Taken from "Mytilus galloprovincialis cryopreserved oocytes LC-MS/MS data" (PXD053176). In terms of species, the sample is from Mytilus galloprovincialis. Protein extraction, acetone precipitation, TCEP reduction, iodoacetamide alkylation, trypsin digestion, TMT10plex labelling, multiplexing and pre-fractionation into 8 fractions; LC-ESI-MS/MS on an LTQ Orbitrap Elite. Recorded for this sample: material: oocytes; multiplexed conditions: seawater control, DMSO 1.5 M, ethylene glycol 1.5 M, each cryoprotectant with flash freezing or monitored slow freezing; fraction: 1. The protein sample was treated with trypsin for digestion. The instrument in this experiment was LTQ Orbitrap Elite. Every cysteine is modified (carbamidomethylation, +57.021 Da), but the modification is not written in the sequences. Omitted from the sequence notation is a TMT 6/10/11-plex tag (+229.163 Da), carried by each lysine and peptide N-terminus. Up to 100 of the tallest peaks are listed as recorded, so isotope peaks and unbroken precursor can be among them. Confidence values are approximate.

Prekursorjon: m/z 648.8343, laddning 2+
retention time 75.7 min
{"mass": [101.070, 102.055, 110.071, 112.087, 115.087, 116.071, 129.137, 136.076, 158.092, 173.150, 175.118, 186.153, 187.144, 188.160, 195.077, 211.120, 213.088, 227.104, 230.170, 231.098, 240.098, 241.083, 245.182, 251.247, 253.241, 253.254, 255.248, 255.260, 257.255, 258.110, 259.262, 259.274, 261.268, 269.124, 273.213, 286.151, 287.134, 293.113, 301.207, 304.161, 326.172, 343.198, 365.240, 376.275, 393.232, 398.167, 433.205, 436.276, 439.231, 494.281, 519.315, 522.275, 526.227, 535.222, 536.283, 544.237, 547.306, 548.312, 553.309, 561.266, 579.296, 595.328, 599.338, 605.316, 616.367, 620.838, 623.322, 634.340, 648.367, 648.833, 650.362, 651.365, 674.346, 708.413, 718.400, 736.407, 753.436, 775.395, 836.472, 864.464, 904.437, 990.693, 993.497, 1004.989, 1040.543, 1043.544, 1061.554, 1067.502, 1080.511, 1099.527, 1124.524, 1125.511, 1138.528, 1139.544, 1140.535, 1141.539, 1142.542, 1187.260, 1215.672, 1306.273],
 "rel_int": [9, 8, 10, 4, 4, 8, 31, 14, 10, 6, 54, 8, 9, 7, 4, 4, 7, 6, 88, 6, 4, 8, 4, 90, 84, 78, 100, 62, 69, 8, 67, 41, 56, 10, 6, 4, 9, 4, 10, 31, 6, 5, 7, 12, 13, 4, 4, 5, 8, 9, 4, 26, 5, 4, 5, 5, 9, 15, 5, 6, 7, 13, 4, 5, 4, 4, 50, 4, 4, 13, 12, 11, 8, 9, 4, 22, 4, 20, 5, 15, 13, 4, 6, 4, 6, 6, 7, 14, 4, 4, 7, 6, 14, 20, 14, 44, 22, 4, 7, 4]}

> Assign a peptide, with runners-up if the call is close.
YETLQEER
Probability correct: 99%
Next best: none in contention

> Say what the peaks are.
175.12 (y1); 304.16 (y2); 433.21 (y3); 561.27 (y4); 674.35 (y5); 775.40 (y6); 904.44 (y7); 393.23 (b1); 522.28 (b2); 623.32 (b3); 736.41 (b4); 864.46 (b5); 158.09 (y1-NH3); 286.15 (y2-H2O); 287.13 (y2-NH3); 544.24 (y4-NH3); 605.32 (b3-H2O); 718.40 (b4-H2O); 365.24 (a1); 494.28 (a2); 595.33 (a3); 708.41 (a4); 836.47 (a5); 648.83 (precursor²⁺); 343.20 (int. TLQ); 101.07 (imm(Q)); 102.06 (imm(E)); 112.09 (imm(R-NH3)); 136.08 (imm(Y)); 230.17 (tag ion); 129.14 (reporter)